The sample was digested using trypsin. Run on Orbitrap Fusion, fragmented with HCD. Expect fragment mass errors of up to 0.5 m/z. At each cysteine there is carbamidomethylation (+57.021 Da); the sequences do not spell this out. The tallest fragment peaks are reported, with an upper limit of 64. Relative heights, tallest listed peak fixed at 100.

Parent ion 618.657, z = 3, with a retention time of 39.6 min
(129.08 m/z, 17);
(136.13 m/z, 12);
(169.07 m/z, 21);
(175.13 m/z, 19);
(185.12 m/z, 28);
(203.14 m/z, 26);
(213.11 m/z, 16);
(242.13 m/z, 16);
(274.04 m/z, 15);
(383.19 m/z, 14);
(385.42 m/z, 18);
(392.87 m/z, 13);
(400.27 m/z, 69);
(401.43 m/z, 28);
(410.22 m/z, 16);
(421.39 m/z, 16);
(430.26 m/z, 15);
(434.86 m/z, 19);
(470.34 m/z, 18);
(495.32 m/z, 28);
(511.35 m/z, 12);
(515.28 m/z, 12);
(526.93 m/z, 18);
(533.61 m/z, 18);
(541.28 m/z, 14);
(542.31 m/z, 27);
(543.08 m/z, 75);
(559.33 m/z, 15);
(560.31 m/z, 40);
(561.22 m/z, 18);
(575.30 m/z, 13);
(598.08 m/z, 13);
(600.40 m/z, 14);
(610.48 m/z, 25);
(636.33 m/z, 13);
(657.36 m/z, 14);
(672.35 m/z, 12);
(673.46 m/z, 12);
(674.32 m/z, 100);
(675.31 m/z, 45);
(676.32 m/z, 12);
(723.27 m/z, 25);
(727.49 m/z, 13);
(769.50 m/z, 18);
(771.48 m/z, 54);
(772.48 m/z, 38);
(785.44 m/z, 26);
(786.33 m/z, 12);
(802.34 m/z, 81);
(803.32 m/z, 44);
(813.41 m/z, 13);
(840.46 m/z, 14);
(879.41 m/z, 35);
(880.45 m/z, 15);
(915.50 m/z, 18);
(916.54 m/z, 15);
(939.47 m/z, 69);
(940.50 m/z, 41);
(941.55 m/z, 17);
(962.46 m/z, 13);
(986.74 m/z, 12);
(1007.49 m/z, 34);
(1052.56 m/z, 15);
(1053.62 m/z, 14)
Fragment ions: y1 +R = 175.13; y3 +PQ = 400.27; y4 +C = 560.31; y5 +N = 674.32; y6 +Q = 802.34; y7 +L = 915.50; b2 +IV = 213.11; b4 +EK = 470.34; b6 +SD = 672.35; b7 +V = 771.48; b8 2+ +P = 434.86; b9 +A = 939.47; b10 +L = 1052.56; b10 2+ = 526.93; b15 2+ = 840.46; y3-NH3 = 383.19; a2 = 185.12; y9 2+ or y4-H2O = 542.31; y4 iso1 = 561.22; y5 iso1 = 675.31; y6 iso1 = 803.32; b9 iso1 = 940.50
Peptide: IVEKSDVPALQNCPQR [confident]
Modifications: only the fixed ones | Elemental formula: C78H132N24O26S | Bonds covered: 11 of 15 | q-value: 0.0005 | Neutral mass: 1852.949 Da | Residues whose order the peaks leave open: I1-V2, E3-K4, S5-D6, P14-Q15